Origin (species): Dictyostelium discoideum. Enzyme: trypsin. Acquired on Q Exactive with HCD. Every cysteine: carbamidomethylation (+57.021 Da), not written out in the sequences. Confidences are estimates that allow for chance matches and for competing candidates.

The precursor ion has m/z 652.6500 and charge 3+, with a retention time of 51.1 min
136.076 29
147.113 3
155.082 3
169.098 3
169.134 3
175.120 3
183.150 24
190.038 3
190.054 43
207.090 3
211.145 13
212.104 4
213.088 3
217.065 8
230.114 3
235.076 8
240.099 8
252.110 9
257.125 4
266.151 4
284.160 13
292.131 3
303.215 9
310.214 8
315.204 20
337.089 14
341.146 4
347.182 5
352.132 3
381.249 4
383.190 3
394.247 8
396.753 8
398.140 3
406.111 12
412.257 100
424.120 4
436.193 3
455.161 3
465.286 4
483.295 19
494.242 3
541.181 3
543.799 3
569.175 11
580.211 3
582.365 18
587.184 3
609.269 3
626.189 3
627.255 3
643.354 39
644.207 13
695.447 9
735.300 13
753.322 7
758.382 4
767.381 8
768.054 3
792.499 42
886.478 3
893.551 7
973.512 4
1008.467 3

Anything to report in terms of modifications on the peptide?
Yes, modified as follows: acetylation on the N-terminus, oxidation on M1 and oxidation on M2.

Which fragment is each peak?
y1+: 147.11
y3+: 315.20
y4+: 412.26
y5+: 483.30
y6+: 582.37
y7+: 695.45
y8+: 792.50
y8++: 396.75
y9+: 893.55
b1+: 190.05
b2+: 337.09
b3+: 424.12
b4+: 587.18
b5+: 644.21
y4-H2O+: 394.25
b3-H2O+: 406.11
b4-H2O+: 569.18
b5-CH4SO+: 580.21
AP internal: 169.10
PI-CO internal: 183.15
PI internal: 211.15
QT-H2O internal: 212.10
M[Oxidation]S-H2O internal: 217.07
QT internal: 230.11
M[Oxidation]S internal: 235.08
QQ internal: 257.13
APP internal: 266.15
YQ internal: 292.13
PIV internal: 310.21
PIVA internal: 381.25
M[Oxidation]SY internal: 398.14
M[Oxidation]SYG internal: 455.16
Y immonium: 136.08

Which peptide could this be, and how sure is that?
1. [Acetyl]-M[Oxidation]M[Oxidation]SYGYQQTPIVAPPAK	0.99

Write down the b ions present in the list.
b1, b2, b3, b4 and b5.

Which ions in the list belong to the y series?
y1, y3, y4, y5, y6, y7, y8 and y9.